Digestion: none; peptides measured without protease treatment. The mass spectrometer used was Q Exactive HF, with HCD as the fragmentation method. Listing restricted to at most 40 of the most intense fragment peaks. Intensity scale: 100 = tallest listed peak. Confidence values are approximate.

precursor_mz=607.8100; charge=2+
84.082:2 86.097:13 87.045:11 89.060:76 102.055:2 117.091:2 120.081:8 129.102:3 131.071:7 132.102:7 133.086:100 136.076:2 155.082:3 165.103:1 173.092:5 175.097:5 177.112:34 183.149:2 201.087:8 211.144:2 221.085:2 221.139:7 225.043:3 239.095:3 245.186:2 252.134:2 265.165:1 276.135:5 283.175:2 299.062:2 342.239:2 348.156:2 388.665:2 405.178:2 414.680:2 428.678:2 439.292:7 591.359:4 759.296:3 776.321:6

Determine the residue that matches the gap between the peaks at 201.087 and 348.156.
The two peaks differ by 147.069; this matches phenylalanine (F), residue mass 147.068.

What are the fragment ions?
132.10: y1
245.19: y2
342.24: y3
439.29: y4
201.09: b2
348.16: b3
776.32: b7
759.30: b7-17
173.09: a2
86.10: Imm-L/I
102.06: Imm-E
120.08: Imm-F

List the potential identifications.
AEFQENGPPLL
Assignment confidence: 99%

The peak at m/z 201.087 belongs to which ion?
The peak at m/z 201.087 comes from b2, that is, the first 2 residues (AE), charge 1+.

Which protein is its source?
Transcriptional activator Myb (MYB, P10242), residues 513 to 523.

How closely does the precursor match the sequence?
The deviation from the calculated m/z of 607.8062 is +6.2 ppm.